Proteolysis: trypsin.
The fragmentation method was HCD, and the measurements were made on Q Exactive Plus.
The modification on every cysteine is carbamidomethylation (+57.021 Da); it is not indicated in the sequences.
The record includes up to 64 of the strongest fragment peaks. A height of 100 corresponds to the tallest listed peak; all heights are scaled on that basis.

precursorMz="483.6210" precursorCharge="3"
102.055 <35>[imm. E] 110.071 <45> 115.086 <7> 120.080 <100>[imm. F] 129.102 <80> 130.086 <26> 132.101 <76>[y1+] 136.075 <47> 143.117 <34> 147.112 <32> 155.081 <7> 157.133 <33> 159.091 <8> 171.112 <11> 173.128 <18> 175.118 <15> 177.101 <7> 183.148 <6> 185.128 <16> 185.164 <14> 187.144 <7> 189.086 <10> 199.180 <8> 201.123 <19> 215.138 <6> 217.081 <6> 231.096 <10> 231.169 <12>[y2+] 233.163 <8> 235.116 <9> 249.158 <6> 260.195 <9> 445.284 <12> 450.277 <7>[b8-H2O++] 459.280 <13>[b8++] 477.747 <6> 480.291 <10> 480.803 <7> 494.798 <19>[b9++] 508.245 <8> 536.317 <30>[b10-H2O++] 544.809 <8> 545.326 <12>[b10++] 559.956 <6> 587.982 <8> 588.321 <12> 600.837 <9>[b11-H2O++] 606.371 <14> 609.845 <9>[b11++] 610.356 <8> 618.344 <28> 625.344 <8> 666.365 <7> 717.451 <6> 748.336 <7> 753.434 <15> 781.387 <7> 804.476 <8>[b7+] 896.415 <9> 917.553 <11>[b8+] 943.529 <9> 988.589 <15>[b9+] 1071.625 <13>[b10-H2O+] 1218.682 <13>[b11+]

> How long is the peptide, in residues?
It has 13 residues.

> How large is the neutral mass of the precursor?
Result 1447.841 Da; calc: (m/z − 1.00728) × 3.

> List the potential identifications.
KFTRIASLATEVI (prob. 99%)